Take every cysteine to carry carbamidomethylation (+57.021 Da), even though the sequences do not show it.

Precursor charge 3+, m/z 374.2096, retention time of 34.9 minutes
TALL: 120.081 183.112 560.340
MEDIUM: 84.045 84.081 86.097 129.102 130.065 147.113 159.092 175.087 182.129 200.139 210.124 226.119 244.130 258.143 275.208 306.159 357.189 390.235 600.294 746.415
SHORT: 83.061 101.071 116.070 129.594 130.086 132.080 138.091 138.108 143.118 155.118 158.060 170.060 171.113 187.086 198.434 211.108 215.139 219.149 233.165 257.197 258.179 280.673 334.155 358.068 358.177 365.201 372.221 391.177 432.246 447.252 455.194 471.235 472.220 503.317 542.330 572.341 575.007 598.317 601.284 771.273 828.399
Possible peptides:
  QVFWGLDKK (near certain, 99%)
Mods: none
Formula: C54H81N13O13
Monoisotopic mass: 1119.6077 Da
Bonds covered: 7 of 8
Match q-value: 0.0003
Protein match: V-type proton ATPase catalytic subunit A (SMACR_07533, A0A8S8ZUJ3)
Taxon: Sordaria macrospora
Observed mass: 1119.607 Da
Fragment ions: 147.113 -> y1, 275.208 -> y2, 138.108 -> y2²⁺, 390.235 -> y3, 503.317 -> y4, 560.340 -> y5, 280.673 -> y5²⁺, 746.415 -> y6, 447.252 -> y7²⁺, 129.102 -> y1-H2O, 130.086 -> y1-NH3, 257.197 -> y2-H2O, 258.179 -> y2-NH3, 129.594 -> y2-NH3²⁺, 372.221 -> y3-H2O, 542.330 -> y5-H2O, 365.201 -> y6-NH3²⁺, 210.124 -> b2-H2O, 211.108 -> b2-NH3, 357.189 -> b3-H2O, 358.177 -> b3-NH3, 600.294 -> b5-H2O, 601.284 -> b5-NH3, 828.399 -> b7-H2O, 101.071 -> a1, 200.139 -> a2, 143.118 -> int(GL-CO), 171.113 -> int(GL), 244.130 -> int(DK), 306.159 -> int(FW-CO), 334.155 -> int(FW), 391.177 -> int(FWG), 472.220 -> int(WGLD), 84.045 -> imm(Q-NH3), 84.081 -> imm(K-NH3), 86.097 -> imm(L/I), 120.081 -> imm(F), 159.092 -> imm(W)

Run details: Sample organism: Sordaria macrospora. Experimental condition: strain: R19027 (wild type); genotype: wild type; genome: PRJNA391581; material: mycelium; time: 7 days; medium: BMM liquid medium; method: trypsin digestion, pH 8. Protease used: trypsin.